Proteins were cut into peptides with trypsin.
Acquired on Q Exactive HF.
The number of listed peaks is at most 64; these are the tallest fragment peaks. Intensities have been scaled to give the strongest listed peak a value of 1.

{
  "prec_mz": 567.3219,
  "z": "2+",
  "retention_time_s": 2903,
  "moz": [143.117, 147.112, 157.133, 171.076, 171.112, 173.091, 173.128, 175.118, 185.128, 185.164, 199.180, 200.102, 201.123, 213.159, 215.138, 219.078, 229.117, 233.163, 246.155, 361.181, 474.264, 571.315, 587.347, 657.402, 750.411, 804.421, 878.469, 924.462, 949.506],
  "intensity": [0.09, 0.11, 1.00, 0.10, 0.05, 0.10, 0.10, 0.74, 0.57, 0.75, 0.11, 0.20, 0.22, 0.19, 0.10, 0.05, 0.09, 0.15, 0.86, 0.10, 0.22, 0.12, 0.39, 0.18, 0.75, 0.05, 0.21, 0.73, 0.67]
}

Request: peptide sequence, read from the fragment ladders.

Taking the precursor at m/z 567.3219 with its charge of 2+, we get a neutral mass of 1132.629 Da.

For the y series, read from the C-terminus and start from water plus a proton (19.018):
y1 175.118: +156.100 = R
y2 246.155: +71.037 = A
y3 361.181: +115.026 = D
y4 474.264: +113.083 = L/I
y5 587.347: +113.083 = L/I
y6 750.411: +163.064 = Y
y7 878.469: +128.058 = Q
y8 949.506: +71.037 = A
MH+ exceeds the last y ion by 184.13, corresponding to a gap that may be A + L/I (this step gives no order)

These steps get as far as [184.13]AQYLLDAR, leaving the gaps open. Each L may be isoleucine.

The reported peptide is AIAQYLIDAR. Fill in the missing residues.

The gap of 184.13 is AI, calculated 184.121.
Total: 1132.624 Da calculated, 1132.629 Da from the precursor.

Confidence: 99%
Marked peaks: 157.13 (a2+); 246.16 (y2+); 750.41 (y6+); 175.12 (y1+); 949.51 (y8+); 185.13 (b2+); 587.35 (y5+); 201.12 (internal ID-CO); 474.26 (y4+); 878.47 (y7+); 200.10 (internal AQ); 361.18 (y3+); 229.12 (internal ID)